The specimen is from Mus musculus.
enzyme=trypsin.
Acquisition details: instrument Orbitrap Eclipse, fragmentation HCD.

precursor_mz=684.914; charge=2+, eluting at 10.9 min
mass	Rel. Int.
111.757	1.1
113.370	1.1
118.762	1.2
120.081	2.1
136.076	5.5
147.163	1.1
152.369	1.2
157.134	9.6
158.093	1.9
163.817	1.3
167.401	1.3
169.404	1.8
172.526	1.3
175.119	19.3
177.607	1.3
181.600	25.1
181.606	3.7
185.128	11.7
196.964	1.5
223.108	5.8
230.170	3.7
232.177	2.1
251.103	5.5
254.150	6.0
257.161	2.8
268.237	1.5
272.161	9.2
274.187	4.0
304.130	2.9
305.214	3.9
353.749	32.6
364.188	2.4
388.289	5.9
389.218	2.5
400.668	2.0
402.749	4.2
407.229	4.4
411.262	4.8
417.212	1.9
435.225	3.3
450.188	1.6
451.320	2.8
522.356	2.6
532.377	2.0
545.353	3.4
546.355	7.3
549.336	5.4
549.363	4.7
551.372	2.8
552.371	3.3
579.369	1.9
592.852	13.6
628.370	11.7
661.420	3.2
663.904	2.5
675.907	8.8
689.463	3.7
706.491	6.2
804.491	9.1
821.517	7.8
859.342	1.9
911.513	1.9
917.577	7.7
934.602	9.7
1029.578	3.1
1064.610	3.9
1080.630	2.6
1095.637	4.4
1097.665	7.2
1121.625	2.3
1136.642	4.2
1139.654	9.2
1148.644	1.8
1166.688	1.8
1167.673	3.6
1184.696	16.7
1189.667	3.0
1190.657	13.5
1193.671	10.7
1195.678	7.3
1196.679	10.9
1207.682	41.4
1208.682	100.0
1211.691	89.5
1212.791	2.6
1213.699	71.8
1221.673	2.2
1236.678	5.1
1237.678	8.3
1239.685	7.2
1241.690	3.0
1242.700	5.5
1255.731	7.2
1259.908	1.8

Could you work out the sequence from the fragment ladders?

The uncharged mass of the precursor at m/z 684.914 (2+) is 1367.813 Da.

For the y series, read from the C-terminus and start from water plus a proton (19.018):
y1 175.119: +156.101 = R
y2 274.187: +99.068 = V
y3 706.491: +432.304 = K(+304.21)
y4 821.517: +115.026 = D
y5 934.602: +113.085 = L/I
y6 1097.665: +163.063 = Y
y7 1184.696: +87.031 = S
y8 1255.731: +71.035 = A
What remains between the final y ion and the whole peptide (MH+)? 113.09 = L/I

b ions read from the N-terminal end; the starting point is a proton (1.007):
b2 185.128: +184.121 = maybe A + L/I; order not shown
b3 272.161: +87.033 = S
b4 435.225: +163.064 = Y
b 1095.637: +660.412 = an unresolved gap
Last b -> MH+ - H2O (whole peptide): 255.17 = maybe R + V; order not shown

So the match is LASYLDK[TMTpro]VR, and its mass works out to 1367.810 Da. Caveat: nothing in these steps tells L from I.

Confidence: 99%
Annotation: y1 175.12 | y2 274.19 | y3 706.49 | y4 821.52 | y4 2+ 411.26 | y5 934.60 | y6 1097.67 | y6 2+ 549.34 | y7 1184.70 | y7 2+ 592.85 | y8 1255.73 | y8 2+ 628.37 | b2 185.13 | b3 272.16 | b4 435.23 | b7 1095.64 | y1-NH3 158.09 | y2-NH3 257.16 | y3-NH3 689.46 | y4-NH3 804.49 | y4-NH3 2+ 402.75 | y5-NH3 917.58 | y6-NH3 1080.63 | y7-H2O 1166.69 | y7-NH3 1167.67 | b3-H2O 254.15 | b4-H2O 417.21 | a2 157.13 | a4 407.23 | precursor-H2O 2+ 675.91 | int. SYL 364.19 | int. LDK[TMTpro] 661.42 | Y immonium 136.08 | whole tag 305.21